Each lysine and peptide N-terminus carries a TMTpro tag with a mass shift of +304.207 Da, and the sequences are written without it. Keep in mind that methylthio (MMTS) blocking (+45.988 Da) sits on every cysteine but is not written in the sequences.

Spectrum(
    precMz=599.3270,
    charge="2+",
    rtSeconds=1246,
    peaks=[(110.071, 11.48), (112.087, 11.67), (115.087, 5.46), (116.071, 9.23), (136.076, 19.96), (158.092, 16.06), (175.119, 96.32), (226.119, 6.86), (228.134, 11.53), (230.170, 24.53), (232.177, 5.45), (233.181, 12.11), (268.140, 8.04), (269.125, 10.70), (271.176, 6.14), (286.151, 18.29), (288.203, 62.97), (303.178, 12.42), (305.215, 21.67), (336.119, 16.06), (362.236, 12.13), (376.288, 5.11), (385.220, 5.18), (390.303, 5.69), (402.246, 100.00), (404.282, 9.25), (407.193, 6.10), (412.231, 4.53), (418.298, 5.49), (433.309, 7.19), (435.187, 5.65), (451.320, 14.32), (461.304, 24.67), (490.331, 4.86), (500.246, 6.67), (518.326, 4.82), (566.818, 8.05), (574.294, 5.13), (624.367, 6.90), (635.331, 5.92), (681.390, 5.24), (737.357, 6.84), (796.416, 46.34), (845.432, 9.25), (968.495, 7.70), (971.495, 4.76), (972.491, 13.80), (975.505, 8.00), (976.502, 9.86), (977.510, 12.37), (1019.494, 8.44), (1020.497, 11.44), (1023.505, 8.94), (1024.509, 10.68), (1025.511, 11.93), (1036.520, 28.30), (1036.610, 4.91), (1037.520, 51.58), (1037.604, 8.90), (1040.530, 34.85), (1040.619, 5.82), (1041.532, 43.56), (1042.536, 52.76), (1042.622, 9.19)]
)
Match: GVYGDVQR (prob. 99%)
Modified residues: only the fixed ones
Calculated monoisotopic mass: 1196.6474 Da
Precursor mass error: -6.7 ppm
Bonds covered: 7 of 7
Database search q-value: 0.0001
Precursor neutral mass: 1196.639 Da
Cleavage: one end was not made by the enzyme
Fragment annotation: y1 (175.119); y2 (303.178); y3 (402.246); y5 (574.294); y6 (737.357); b1 (362.236); b2 (461.304); b3 (624.367); b4 (681.390); b5 (796.416); y1-NH3 (158.092); y2-NH3 (286.151); y3-NH3 (385.220); y4-NH3 (500.246); a2 (433.309); int YGD (336.119); int VYGD (435.187); R-NH3 immonium (112.087); Y immonium (136.076); intact tag (305.215)

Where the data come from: Sample organism: Homo sapiens. Conditions of this sample: strain: LNCaP; material: nuclear lysate. Digestion was done with trypsin. Mass spectrometer: Orbitrap Exploris 480. Fragmentation method: HCD.